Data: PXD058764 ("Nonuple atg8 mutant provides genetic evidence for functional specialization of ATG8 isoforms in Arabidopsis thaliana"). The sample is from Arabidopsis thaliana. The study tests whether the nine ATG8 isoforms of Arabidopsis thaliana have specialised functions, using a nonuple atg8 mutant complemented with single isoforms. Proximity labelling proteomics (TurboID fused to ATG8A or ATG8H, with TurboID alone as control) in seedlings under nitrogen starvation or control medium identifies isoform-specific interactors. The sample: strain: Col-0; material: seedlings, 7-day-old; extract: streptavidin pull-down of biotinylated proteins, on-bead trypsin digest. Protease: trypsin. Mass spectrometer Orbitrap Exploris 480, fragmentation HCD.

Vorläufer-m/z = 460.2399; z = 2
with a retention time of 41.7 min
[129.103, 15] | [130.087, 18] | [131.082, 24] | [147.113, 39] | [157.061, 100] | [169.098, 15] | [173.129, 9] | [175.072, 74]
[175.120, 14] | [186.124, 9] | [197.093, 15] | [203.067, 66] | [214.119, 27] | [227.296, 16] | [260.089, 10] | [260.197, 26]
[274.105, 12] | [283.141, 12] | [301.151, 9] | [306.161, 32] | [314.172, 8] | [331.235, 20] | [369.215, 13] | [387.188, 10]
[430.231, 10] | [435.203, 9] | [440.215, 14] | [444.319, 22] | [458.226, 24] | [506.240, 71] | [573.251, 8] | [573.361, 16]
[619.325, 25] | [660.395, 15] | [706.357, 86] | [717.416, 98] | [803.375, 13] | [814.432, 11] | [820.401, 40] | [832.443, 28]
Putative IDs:
1. SDGSELAIK [very high]
Share of listed intensity explained: 45%
Order not shown by the fragments: none
Ions assigned:
147.113: y1
260.197: y2
331.235: y3
444.319: y4
573.361: y5
660.395: y6
717.416: y7
832.443: y8
203.067: b2
260.089: b3
129.103: y1-18
130.087: y1-17
814.432: y8-18
175.072: a2
274.105: internal GSE
314.172: internal ELA
387.188: internal GSEL